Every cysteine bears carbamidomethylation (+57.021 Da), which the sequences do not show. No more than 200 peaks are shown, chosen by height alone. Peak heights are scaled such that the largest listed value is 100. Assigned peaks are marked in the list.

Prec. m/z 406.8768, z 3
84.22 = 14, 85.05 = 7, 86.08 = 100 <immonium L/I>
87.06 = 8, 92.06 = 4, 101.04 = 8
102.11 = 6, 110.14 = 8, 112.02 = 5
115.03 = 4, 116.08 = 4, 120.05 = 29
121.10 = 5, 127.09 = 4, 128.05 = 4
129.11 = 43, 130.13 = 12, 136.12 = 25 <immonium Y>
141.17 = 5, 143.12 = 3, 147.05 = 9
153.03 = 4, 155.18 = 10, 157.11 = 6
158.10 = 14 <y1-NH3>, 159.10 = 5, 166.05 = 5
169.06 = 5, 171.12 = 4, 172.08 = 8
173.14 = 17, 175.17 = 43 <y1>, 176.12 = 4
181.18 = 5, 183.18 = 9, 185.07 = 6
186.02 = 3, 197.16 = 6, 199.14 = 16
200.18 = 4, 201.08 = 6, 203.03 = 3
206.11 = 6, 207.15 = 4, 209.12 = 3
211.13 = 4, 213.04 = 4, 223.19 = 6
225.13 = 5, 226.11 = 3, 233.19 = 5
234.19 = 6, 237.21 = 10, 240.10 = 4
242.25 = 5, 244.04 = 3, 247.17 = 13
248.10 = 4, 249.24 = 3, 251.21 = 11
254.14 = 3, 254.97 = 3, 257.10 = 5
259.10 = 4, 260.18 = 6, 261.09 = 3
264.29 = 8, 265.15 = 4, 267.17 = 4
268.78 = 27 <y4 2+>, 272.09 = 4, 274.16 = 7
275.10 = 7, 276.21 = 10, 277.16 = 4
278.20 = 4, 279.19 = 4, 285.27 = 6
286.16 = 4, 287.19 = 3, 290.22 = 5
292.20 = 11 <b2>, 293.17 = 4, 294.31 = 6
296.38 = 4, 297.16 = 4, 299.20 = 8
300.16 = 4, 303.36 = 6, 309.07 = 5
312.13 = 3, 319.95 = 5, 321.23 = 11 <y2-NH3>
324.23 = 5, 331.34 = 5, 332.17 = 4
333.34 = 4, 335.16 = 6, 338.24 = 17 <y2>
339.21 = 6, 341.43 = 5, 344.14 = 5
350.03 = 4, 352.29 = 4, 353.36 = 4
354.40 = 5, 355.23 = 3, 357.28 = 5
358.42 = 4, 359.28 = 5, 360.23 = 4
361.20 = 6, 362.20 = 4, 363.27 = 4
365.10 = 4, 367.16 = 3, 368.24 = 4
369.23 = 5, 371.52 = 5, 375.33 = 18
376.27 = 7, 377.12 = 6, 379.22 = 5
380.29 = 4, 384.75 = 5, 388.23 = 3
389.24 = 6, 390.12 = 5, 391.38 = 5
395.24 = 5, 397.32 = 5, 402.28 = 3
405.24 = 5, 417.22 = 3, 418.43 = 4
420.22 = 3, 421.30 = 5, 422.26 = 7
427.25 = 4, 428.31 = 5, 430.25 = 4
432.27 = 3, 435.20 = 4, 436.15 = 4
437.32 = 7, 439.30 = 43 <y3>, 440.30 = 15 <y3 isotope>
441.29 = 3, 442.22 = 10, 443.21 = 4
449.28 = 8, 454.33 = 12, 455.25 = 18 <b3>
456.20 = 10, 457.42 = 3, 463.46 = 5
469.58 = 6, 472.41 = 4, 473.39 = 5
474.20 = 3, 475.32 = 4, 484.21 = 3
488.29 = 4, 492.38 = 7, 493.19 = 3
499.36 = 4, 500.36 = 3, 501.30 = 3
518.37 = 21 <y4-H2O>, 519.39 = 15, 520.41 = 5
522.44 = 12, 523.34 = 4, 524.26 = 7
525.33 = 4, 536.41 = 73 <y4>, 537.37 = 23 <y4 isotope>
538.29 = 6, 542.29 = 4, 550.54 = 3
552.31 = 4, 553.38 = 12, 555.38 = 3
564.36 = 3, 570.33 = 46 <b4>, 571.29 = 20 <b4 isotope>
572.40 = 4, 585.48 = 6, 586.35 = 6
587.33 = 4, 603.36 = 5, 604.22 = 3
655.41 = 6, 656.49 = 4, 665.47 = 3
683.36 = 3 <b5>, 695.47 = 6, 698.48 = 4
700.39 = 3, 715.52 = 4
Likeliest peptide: KYYDIPTYR
ID confidence: 99%
Calculated monoisotopic mass: 1217.6081 Da | Intensity explained: 33% | From protein: Transmembrane protein (TGME49_263630, A0A125YIA2) | Location: 94-102 | Measured neutral mass: 1217.609 Da | Order not shown by the fragments: K1-Y2

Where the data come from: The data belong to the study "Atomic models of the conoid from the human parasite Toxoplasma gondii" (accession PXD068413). Organism: Toxoplasma gondii. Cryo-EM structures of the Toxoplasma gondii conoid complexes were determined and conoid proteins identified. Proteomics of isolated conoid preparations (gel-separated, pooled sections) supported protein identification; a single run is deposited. Enzymatic digestion was performed using trypsin. Instrument used: Orbitrap Eclipse. Fragment masses are of low resolution, good to about 0.5 m/z.